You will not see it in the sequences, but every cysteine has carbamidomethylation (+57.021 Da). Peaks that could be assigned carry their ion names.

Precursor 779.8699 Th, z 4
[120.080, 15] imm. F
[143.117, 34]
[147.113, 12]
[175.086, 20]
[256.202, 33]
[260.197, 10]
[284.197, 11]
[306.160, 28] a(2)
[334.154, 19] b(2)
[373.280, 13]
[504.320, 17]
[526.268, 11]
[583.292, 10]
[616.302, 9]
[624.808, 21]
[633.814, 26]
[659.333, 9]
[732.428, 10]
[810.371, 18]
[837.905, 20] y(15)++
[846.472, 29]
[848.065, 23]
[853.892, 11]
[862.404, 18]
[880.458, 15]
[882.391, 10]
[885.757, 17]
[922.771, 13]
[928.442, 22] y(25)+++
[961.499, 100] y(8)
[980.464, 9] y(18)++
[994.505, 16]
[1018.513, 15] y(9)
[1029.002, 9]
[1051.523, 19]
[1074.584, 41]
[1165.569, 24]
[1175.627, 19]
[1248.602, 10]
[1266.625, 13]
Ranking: {"FWEIISDEHGIDPTGTYHGTSDLQLER": "60%", "another sequence or form": "40%"}
Precursor neutral mass: 3115.450 Da

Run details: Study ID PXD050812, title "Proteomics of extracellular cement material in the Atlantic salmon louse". Sample organism: Lepeophtheirus salmonis. Sample details: material: cement (egg string material); time: adult female; extract: SDS-PAGE gel band at 100 kDa. Protein digestion was performed with trypsin. Acquisition details: instrument Orbitrap Eclipse, fragmentation HCD.